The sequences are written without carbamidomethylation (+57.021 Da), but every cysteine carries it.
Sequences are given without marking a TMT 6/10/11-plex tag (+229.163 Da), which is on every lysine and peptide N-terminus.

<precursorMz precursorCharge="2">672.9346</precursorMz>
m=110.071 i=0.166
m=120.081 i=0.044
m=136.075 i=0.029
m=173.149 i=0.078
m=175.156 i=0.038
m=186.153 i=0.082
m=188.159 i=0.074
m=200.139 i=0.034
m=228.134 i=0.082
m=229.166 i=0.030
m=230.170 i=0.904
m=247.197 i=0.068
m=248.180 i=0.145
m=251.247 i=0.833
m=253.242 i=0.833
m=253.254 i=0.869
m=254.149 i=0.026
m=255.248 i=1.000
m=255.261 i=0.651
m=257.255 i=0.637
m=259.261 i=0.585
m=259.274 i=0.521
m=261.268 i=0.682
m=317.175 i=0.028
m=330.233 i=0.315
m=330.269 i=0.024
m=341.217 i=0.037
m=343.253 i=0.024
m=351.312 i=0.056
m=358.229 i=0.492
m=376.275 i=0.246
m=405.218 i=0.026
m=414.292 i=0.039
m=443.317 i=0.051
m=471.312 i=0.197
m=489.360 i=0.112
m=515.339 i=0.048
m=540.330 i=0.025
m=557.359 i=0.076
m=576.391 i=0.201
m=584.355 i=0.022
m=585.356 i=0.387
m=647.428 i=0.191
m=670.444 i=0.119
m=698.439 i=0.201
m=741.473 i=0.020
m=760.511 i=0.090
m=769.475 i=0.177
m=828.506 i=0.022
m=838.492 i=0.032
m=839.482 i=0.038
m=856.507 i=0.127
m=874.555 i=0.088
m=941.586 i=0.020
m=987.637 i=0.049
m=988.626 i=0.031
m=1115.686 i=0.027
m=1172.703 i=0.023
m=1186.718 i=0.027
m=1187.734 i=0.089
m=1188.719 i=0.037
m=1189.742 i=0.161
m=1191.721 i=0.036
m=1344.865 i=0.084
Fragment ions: y1 +K (376.275), y2 +L (489.360), y3 +S (576.391), y4 +A (647.428), y5 +L (760.511), y6 +N (874.555), y7 +L (987.637), b1 +Q (358.229), b2 +L (471.312), b3 +N (585.356), b4 +L (698.439), b5 +A (769.475), b6 +S (856.507), b6-18 (838.492), b6-17 (839.482), a1 (330.233), a2 (443.317), a3 (557.359), a4 (670.444), p (1344.865), internal LNL (341.217), intact tag (230.170)
Best candidate: QLNLASLK, 99%
Modified residues: only the fixed ones
Elemental formula: C55[13C]8H111N13[15N]2O16
Mass error: +0.3 ppm
Protein match: Retinol dehydrogenase 12 (MGAL_10B002175, A0A8B6HF02)
Protein positions: 105-112
Organism: Mytilus galloprovincialis
Observed mass: 1343.855 Da

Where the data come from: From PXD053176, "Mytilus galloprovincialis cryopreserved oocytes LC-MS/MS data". Biological source: Mytilus galloprovincialis. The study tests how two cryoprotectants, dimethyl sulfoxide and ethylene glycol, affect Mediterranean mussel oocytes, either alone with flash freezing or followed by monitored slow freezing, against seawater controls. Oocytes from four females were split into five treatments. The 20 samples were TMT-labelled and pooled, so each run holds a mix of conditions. Recorded for this sample: material: oocytes; multiplexed conditions: seawater control, DMSO 1.5 M, ethylene glycol 1.5 M, each cryoprotectant with flash freezing or monitored slow freezing; fraction: 7. Peptides were produced with trypsin as the protease. Acquisition instrument: LTQ Orbitrap Elite.